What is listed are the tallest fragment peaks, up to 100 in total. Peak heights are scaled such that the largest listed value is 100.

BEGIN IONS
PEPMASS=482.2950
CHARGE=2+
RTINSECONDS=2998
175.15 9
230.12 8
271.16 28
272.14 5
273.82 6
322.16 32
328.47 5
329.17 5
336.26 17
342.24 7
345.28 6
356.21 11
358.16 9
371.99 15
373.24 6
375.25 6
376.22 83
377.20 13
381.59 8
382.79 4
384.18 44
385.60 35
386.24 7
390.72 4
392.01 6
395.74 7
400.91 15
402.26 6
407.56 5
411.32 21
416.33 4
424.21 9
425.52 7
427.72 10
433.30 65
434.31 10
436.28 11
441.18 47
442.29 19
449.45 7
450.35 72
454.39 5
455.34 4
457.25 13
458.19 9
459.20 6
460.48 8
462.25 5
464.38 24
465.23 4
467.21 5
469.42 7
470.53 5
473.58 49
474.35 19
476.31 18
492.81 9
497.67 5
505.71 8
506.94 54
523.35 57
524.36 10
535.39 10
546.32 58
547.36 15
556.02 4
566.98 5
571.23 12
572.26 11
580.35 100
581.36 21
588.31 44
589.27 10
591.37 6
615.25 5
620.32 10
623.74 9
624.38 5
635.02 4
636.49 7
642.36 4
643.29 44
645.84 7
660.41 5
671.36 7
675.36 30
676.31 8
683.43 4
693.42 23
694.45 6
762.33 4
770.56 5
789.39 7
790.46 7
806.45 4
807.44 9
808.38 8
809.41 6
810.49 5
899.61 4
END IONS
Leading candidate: AAQLGFK[TMT6plex] [very likely]
Chemical formula: C42[13C]4H75N10[15N]O11
Calculated monoisotopic mass: 962.5752 Da
Matched intensity: 40%
Protein: Dihydrolipoyl dehydrogenase, mitochondrial (DLD, P09622)
Protein positions: 60-66
Protein's organism: Homo sapiens
Measured neutral mass: 962.575 Da
Stretches of unproven order: none
Identified fragments: 580.35 = y3; 376.22 = y1; 523.35 = y2; 473.58 = parent-H2O++; 441.18 = b5; 384.18 = b4; 588.31 = b6; 271.16 = b3; 693.42 = y4; 411.32 = y5++; 581.36 = y3 M+1; 442.29 = b5 M+1; 377.20 = y1 M+1; 571.23 = b6-NH3; 356.21 = a4; 589.27 = b6 M+1; 524.36 = y2 M+1; 358.16 = y1-H2O; 424.21 = b5-NH3; 694.45 = y4 M+1

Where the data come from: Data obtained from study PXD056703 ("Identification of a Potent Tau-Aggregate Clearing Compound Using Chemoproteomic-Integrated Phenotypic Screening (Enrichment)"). The sample analysed here came from Homo sapiens. The sample: strain: SH-SY5Y; material: cell lysate; extract: streptavidin enrichment of probe-labelled proteins. Peptides were produced with trypsin as the protease. Fragmentation by CID; spectra measured on Orbitrap Fusion Lumos. MS2 resolution: low (0.5 m/z tolerance).